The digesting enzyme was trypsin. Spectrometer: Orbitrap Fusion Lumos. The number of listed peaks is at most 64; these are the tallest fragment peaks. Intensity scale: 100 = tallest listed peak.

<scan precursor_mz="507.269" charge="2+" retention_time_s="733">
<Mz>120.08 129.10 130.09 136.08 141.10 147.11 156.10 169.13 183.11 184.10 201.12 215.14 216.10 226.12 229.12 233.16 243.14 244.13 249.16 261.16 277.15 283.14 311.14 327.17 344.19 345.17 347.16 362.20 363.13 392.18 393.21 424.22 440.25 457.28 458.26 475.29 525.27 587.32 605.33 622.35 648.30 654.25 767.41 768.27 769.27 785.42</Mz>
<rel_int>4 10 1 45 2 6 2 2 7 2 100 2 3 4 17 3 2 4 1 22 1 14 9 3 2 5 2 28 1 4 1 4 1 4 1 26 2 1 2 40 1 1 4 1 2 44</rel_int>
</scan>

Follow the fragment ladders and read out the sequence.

Precursor m/z 507.269, charge 2+, neutral mass 1012.523 Da.

With water plus a proton (19.018) as the starting point, the y ladder from the C-terminus reads:
y1 147.11: +128.09 = K
y2 261.16: +114.05 = N
y3 362.20: +101.04 = T
y4 475.29: +113.09 = L/I
y5 622.35: +147.06 = F
y6 785.42: +163.07 = Y
What remains between the final y ion and the whole peptide (MH+)? 228.11 = a gap that fits D + L/I, or E + V, or M + P (order open)

Take a proton (1.007) as the start and read the b series from the N-terminus:
b2 229.12: +228.11 = a gap that fits D + L/I, or E + V, or M + P (order open)
b3 392.18: +163.06 = Y

That gives [gap 228.11]YFLTNK; these steps do not settle the rest. L is written for L/I.

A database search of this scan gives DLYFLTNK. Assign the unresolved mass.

The gap of 228.11 is DL, calculated 228.111.
The whole peptide comes to 1012.523 Da, against 1012.523 measured.

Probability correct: 99%
Interpreted peaks: 147.11 y1; 261.16 y2; 362.20 y3; 475.29 y4; 622.35 y5; 785.42 y6; 393.21 y6^2; 229.12 b2; 392.18 b3; 129.10 y1-18; 130.09 y1-17; 243.14 y2-18; 244.13 y2-17; 344.19 y3-18; 345.17 y3-17; 457.28 y4-18; 458.26 y4-17; 605.33 y5-17; 767.41 y6-18; 201.12 a2; 215.14 internal LT; 216.10 internal TN; 249.16 internal LY-28; 277.15 internal LY; 283.14 internal YF-28; 311.14 internal YF; 424.22 internal LYF; 525.27 internal YFLT; 120.08 immonium F; 136.08 immonium Y